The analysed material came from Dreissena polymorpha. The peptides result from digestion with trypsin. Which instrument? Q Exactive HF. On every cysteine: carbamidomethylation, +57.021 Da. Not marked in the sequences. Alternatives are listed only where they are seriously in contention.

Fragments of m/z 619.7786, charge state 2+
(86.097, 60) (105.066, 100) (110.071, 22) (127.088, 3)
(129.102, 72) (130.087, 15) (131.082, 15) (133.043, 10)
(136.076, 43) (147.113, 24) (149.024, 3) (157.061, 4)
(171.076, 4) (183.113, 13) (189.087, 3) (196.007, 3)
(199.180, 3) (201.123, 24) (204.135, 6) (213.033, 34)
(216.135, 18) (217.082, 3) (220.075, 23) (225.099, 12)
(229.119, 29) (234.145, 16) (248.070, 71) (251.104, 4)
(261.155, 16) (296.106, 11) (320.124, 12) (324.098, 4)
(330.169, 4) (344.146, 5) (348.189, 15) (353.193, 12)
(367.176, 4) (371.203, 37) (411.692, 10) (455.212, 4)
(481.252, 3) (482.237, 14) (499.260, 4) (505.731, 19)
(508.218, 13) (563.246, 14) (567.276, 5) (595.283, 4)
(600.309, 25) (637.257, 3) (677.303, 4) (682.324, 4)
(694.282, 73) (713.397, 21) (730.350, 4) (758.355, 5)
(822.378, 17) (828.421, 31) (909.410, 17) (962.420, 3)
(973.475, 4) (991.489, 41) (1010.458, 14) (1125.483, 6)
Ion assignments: 129.10 -> y(1)-H2O | 248.07 -> b(2) | 86.10 -> imm. L/I | 136.08 -> imm. Y | 991.49 -> y(8) | 371.20 -> y(3) | 828.42 -> y(7) | 229.12 -> int(DL) | 600.31 -> y(5) | 147.11 -> y(1) | 201.12 -> int(DL-CO) | 220.08 -> a(2) | 110.07 -> imm. H | 713.40 -> y(6) | 216.14 -> y(2)-H2O | 234.15 -> y(2) | 130.09 -> y(1)-NH3 | 482.24 -> y(4)-NH3 | 353.19 -> y(3)-H2O | 225.10 -> int(HS) | 133.04 -> imm. C(cam) | 973.48 -> y(8)-H2O | 499.26 -> y(4) | 481.25 -> y(4)-H2O
Leading candidate: SCYDLTQHSK, very strong
Modified residues: only the fixed ones
Monoisotopic mass: 1237.5397 Da
Precursor error: +2.3 ppm
Explained intensity: 56%
Protein: glycine--tRNA ligase (DPMN_058679, A0A9D4C2M6)
Species: Dreissena polymorpha